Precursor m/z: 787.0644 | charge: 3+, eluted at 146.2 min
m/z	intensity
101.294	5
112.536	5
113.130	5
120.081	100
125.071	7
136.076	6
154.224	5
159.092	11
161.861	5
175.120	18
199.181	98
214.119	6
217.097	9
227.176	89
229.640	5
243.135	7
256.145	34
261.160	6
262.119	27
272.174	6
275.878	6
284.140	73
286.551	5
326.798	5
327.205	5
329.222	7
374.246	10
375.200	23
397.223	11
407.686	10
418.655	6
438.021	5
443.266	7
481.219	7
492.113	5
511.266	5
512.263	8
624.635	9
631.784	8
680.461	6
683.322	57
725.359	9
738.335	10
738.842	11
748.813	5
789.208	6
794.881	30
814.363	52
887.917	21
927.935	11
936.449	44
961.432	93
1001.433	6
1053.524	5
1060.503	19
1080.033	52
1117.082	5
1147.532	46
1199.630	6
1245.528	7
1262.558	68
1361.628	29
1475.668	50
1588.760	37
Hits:
#1 LLFNPWLNVDSVFMGNHAER: 99%
PTMs: none; Theoretical neutral mass: 2358.1579 Da; Error: +5.7 ppm; Share of listed intensity explained: 84%; Bond coverage: 16 of 19; Species: Homo sapiens; Stretches of unproven order: G15-N16, A18-E19
Labelled peaks:
101.294	5	unassigned
112.536	5	unassigned
113.130	5	unassigned
120.081	100	imm. F
125.071	7	unassigned
136.076	6	unassigned
154.224	5	unassigned
159.092	11	imm. W
161.861	5	unassigned
175.120	18	y1
199.181	98	a2
214.119	6	internal NV
217.097	9	unassigned
227.176	89	b2
229.640	5	unassigned
243.135	7	unassigned
256.145	34	internal PW-28
261.160	6	internal LF
262.119	27	internal FN
272.174	6	unassigned
275.878	6	unassigned
284.140	73	internal PW
286.551	5	unassigned
326.798	5	unassigned
327.205	5	internal LNV
329.222	7	unassigned
374.246	10	b3
375.200	23	y3
397.223	11	internal PWL
407.686	10	y7(2+)
418.655	6	unassigned
438.021	5	unassigned
443.266	7	unassigned
481.219	7	y8(2+)
492.113	5	unassigned
511.266	5	internal NPWL
512.263	8	y4
624.635	9	unassigned
631.784	8	y11(2+)
680.461	6	unassigned
683.322	57	y6
725.359	9	internal PWLNVD
738.335	10	y13(2+)
738.842	11	y13(2+) M+1
748.813	5	unassigned
789.208	6	unassigned
794.881	30	y14(2+)
814.363	52	y7
887.917	21	y15(2+)
927.935	11	y16-17(2+)
936.449	44	y16(2+)
961.432	93	y8
1001.433	6	unassigned
1053.524	5	unassigned
1060.503	19	y9
1080.033	52	unassigned
1117.082	5	unassigned
1147.532	46	y10
1199.630	6	unassigned
1245.528	7	y11-17
1262.558	68	y11
1361.628	29	y12
1475.668	50	y13
1588.760	37	y14

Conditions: Sample origin: Homo sapiens. Experimental condition: material: stimulated saliva; extract: LysC and trypsin digest; method: nano-LC C18 reversed phase, Q Exactive HF, top12 DDA HCD. Fragmentation | HCD.